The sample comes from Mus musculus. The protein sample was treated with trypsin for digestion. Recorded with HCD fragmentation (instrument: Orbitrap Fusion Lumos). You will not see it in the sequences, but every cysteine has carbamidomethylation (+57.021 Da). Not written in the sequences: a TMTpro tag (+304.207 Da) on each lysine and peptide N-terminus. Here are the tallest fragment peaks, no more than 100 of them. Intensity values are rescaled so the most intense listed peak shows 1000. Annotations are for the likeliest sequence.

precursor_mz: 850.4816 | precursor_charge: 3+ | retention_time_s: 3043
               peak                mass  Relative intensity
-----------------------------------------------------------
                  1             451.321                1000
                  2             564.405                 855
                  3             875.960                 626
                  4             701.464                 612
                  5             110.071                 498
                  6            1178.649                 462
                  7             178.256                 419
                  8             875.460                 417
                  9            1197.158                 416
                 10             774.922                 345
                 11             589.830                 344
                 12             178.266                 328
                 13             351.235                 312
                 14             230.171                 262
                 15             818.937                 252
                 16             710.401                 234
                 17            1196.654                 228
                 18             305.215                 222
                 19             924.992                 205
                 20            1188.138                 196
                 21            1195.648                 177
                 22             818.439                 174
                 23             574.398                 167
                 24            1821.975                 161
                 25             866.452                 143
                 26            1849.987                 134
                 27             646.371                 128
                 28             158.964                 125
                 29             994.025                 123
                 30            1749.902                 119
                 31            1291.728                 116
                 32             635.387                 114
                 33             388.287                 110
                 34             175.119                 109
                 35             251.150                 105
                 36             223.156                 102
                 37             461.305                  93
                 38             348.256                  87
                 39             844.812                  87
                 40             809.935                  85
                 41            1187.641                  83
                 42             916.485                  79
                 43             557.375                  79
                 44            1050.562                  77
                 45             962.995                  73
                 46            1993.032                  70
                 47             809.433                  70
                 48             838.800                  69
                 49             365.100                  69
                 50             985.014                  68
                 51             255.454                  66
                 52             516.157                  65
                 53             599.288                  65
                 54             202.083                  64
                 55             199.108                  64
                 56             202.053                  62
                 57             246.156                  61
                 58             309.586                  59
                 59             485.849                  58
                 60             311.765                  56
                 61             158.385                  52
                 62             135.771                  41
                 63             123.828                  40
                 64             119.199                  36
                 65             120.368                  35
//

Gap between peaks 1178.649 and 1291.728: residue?
Observed 113.079, residue mass 113.084, matched to leucine or isoleucine (L/I).

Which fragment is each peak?
451.321  y1
564.405  y2
875.960  b12^2 13C
701.464  y3
110.071  immonium H
1178.649  b7
875.460  b12^2
774.922  b10^2
589.830  b7^2
351.235  y3^2
818.937  b11^2 13C
710.401  b9^2
305.215  whole tag
924.992  b13^2
818.439  b11^2
574.398  b2
866.452  b12-H2O^2
646.371  b8^2
1749.902  b12
1291.728  b8
251.150  int. HL
223.156  int. HL-CO
844.812  p-NH3^3
809.935  b11-H2O^2 13C
916.485  b13-NH3^2
557.375  b2-NH3
809.433  b11-H2O^2
985.014  b14-NH3^2
202.083  int. SN

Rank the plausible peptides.
LRPQTYDLQESNVHLK
Confidence in the match: 0.99

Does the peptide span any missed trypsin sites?
No missed cleavages.

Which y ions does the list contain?
y1, y2 and y3.